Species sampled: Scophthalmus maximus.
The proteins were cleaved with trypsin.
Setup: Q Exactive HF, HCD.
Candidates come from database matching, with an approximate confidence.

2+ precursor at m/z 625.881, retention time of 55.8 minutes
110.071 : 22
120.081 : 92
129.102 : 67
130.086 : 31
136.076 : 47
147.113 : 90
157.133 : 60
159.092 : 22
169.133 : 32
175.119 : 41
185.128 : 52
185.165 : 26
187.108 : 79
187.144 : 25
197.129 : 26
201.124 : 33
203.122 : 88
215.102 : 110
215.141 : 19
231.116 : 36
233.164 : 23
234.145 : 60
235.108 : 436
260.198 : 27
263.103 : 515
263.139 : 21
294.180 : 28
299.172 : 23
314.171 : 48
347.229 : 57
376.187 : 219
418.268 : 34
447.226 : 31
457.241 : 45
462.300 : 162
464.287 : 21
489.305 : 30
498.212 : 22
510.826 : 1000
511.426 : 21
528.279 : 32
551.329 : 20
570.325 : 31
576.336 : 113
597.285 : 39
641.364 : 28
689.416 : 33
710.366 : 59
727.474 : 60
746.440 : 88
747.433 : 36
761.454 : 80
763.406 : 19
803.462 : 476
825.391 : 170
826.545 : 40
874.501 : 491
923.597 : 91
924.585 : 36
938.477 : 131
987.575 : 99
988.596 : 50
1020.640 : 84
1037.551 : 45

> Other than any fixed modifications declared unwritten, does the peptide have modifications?
No modification to report.

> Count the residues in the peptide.
12 residues.

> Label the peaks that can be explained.
147.113: y1
260.198: y2
727.474: y7
826.545: y8
923.597: y9
462.300: y9 2+
1020.640: y10
510.826: y10 2+
231.116: b2
129.102: y1-H2O
130.086: y1-NH3
203.122: a2
294.180: VPP internal
464.287: PPVAV internal

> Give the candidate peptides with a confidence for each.
* MVPPVAVSPLIK | confident, 99%
Probably co-isolated: DFLAGGISAAISK (2+, m/z 625.34): y2 234.145, b2 263.103, y3 347.229, b3 376.187, y4 418.268, b4 447.226, y5 489.305, y6 576.336, y7 689.416, y8 746.440, y9 803.462, y10 874.501